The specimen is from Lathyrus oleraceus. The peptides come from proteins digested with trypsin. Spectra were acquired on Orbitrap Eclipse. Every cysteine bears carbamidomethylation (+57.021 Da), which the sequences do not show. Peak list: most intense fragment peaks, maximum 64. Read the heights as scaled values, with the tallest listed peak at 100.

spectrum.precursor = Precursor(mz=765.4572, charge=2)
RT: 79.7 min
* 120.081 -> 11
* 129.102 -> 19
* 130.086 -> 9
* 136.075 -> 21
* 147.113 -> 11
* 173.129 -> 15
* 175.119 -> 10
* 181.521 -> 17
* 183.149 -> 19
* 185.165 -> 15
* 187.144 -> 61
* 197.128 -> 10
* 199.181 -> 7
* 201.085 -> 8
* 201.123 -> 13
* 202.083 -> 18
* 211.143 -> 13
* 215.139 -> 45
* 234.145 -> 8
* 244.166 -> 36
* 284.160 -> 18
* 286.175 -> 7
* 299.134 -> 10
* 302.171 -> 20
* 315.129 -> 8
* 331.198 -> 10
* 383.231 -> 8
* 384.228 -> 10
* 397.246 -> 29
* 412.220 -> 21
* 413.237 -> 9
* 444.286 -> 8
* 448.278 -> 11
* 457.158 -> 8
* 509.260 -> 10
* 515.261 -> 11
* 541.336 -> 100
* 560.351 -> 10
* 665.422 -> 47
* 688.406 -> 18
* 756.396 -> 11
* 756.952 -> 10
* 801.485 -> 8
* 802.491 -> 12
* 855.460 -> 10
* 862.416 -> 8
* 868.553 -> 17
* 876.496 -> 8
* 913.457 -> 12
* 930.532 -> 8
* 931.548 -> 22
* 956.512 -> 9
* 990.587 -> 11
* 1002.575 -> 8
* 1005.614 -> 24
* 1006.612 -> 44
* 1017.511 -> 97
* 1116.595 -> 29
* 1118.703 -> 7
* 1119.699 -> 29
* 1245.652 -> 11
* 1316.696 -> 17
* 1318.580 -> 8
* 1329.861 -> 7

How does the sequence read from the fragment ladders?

Precursor m/z 765.4572 at 2+ works out to 1528.900 Da neutral mass.

y-ion ladder, read starting at the C-terminus, from H2O plus a proton (19.018):
y1 147.113: +128.095 = K
y2 244.166: +97.053 = P
y3 331.198: +87.032 = S
y4 444.286: +113.088 = L/I
y5 541.336: +97.050 = P
y(n) 868.553: +327.217 = an open gap
y(n) 1005.614: +137.061 = H
y(n) 1118.703: +113.089 = L/I
Step from the final y ion to the whole peptide (MH+): 411.20 = an open gap

Start at 1.007 (a proton) and follow the b series from the N-terminus:
b2 202.083: +201.076 = a gap that may be N + S (this step gives no order)
b3 299.134: +97.051 = P
b4 412.220: +113.086 = L/I
b(n) 876.496: +464.276 = an open gap

Between the cleavages of b 876.496 and y 868.553, by the precursor mass: 214.13 = a gap that may be L/I + T (this step gives no order)
Between the cleavages of b 876.496 and y 541.336, by the precursor mass: 113.08 = L/I

That gives [gap 201.076]PLLH[gap 214.13]LPLSPK; these steps do not settle the rest. Read L as L or I.

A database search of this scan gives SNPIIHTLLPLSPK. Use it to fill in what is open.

201.076: SN, 201.075 by calculation
214.13: TL, 214.132 by calculation
The peptide's calculated mass is 1528.898 Da.

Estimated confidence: 0.99
Peak assignments:
| m/z | ion |
|---|---|
| 129.10 | y1-H2O |
| 130.09 | y1-NH3 |
| 147.11 | y1 |
| 202.08 | b2 |
| 244.17 | y2 |
| 299.13 | b3 |
| 331.20 | y3 |
| 384.23 | a4 |
| 412.22 | b4 |
| 444.29 | y4 |
| 541.34 | y5 |
| 756.95 | parent-NH3++ |
| 868.55 | y8 |
| 876.50 | b8 |
| 1005.61 | y9 |
| 1118.70 | y10 |